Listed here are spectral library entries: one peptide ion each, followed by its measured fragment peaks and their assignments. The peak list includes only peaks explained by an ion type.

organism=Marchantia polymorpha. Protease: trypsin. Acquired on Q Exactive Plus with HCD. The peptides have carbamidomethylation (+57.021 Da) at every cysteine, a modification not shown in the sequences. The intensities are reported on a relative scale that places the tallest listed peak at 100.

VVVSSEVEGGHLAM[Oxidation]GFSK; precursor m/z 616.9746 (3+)
102.055 11 imm E
110.072 6 imm H
120.081 18 imm F
129.102 26 y1-H2O
130.086 7 y1-NH3
147.112 21 y1
171.149 100 a2
189.087 5 SE-CO internal
199.071 6 SE-H2O internal
199.144 65 b2
217.081 13 SE internal
234.144 10 y2
286.102 7 SSE-H2O internal
304.113 7 SSE internal
403.181 11 VSSE internal
438.234 6 y4
624.806 11 y12 2+
656.304 8 y6
700.839 6 y14-CH4SO 2+
732.842 18 y14 2+
744.361 9 y15-CH4SO 2+
767.354 7 y15-H2O 2+
776.357 34 y15 2+
793.894 18 y16-CH4SO 2+
816.887 6 y16-H2O 2+
825.891 42 y16 2+
875.431 5 y17 2+
906.448 5 y8
956.494 5 y10-CH4SO
1020.489 16 y10
1085.535 7 y11-CH4SO
1149.535 15 y11
Confidence in the match: 99%